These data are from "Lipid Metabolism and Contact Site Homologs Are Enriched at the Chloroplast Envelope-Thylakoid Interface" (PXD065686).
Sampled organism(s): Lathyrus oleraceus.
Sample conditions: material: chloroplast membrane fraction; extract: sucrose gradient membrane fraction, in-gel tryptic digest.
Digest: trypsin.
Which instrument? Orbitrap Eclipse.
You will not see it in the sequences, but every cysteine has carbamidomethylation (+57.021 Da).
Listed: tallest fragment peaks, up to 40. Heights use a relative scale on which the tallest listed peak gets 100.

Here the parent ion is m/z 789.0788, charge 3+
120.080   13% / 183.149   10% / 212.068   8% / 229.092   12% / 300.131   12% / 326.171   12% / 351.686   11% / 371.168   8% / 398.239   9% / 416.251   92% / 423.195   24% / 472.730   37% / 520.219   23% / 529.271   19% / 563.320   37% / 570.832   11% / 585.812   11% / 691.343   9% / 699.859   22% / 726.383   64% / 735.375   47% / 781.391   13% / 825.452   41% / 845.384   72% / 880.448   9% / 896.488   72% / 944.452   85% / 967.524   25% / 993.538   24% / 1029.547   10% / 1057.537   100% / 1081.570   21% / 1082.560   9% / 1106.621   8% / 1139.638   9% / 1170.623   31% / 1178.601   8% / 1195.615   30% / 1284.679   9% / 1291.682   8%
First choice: RSEM(+15.99)PLDVLINNAAVYFPTAK, 99%
Modified residues: oxidation on M4
Molecular formula: C106H169N27O32S
Backbone bonds with an ion: 12 of 20
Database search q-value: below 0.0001
Identified fragments: 120.080 = F immonium | 229.092 = internal NN | 300.131 = b5-H2O++ | 326.171 = internal PLD | 371.168 = internal NNAA | 398.239 = y4-H2O+ | 416.251 = y4+ | 423.195 = b7++ | 472.730 = b8++ | 520.219 = b4+ | 529.271 = b9++ | 563.320 = y5+ | 585.812 = b10++ | 691.343 = b12-NH3++ | 699.859 = b12++ | 726.383 = y6+ | 735.375 = b13++ | 781.391 = b7-CH4SO+ | 825.452 = y7+ | 845.384 = b7+ | 880.448 = b8-CH4SO+ | 896.488 = y8+ | 944.452 = b8+ | 967.524 = y9+ | 993.538 = b9-CH4SO+ | 1029.547 = a9+ | 1057.537 = b9+ | 1081.570 = y10+ | 1106.621 = b10-CH4SO+ | 1170.623 = b10+ | 1195.615 = y11+ | 1291.682 = y12-NH3+